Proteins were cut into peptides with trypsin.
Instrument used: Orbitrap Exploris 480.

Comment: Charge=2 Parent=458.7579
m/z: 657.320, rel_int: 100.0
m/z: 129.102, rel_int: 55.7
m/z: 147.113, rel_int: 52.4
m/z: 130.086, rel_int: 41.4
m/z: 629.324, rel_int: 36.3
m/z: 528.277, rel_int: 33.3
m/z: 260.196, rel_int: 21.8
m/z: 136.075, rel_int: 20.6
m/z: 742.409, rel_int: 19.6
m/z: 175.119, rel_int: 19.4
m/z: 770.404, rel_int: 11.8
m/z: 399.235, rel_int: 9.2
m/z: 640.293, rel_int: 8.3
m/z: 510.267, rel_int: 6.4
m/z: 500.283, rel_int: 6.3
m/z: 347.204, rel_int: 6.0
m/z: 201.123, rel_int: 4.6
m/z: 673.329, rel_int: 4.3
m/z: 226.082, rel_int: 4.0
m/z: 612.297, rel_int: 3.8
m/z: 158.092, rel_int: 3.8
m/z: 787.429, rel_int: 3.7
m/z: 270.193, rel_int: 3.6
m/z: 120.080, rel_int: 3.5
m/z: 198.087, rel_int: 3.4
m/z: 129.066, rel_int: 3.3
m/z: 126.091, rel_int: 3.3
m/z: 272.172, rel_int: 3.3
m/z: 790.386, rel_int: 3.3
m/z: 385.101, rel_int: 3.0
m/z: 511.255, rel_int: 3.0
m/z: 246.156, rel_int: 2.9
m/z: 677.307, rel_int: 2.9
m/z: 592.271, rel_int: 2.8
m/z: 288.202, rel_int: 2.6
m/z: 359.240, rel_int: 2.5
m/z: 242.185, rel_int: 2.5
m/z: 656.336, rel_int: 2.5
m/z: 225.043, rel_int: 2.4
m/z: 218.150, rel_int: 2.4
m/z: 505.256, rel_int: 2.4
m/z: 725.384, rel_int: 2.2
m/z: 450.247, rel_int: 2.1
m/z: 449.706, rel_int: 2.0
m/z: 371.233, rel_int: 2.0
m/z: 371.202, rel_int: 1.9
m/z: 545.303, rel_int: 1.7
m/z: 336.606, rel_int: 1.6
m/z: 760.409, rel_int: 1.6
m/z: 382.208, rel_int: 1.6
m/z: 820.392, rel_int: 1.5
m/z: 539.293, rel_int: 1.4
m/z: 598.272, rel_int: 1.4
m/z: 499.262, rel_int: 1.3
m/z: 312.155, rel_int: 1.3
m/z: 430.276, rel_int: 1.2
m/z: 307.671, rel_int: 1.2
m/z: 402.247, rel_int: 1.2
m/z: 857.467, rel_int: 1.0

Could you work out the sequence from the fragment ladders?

From precursor m/z 458.7579 and charge 2+, the neutral mass comes to 915.501 Da.

y series from the C-terminal end, starting value H2O + H+ (19.018):
y1 147.113: +128.095 = K
y2 260.196: +113.083 = L/I
y(n) 760.409: +500.213 = residues left unassigned
The gap from the last y ion to the whole peptide (MH+) is 156.10, which corresponds to R

The b ladder begins at 1.007 (a proton) and is read from the N-terminus:
b2 270.193: +269.186 = a gap that may be L/I + R (this step gives no order)
b3 399.235: +129.042 = E
b4 528.277: +129.042 = E
b5 657.320: +129.043 = E
b6 770.404: +113.084 = L/I
From the final b ion to the full peptide (MH+, water subtracted): 128.09 = K

The complement of y 760.409 lies 113.09 from b 270.193: L/I

The matched peptide reads RLEEEIK and has a calculated mass of 915.503 Da. Telling L from I takes more than these masses.

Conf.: 98%
Interpreted peaks: 147.113 = y1+ | 260.196 = y2+ | 760.409 = y6+ | 270.193 = b2+ | 399.235 = b3+ | 528.277 = b4+ | 657.320 = b5+ | 770.404 = b6+ | 129.102 = y1-H2O+ | 130.086 = y1-NH3+ | 242.185 = y2-H2O+ | 371.233 = y3-H2O+ | 382.208 = b3-NH3+ | 510.267 = b4-H2O+ | 511.255 = b4-NH3+ | 640.293 = b5-NH3+ | 500.283 = a4+ | 629.324 = a5+ | 742.409 = a6+ | 450.247 = prec-NH3++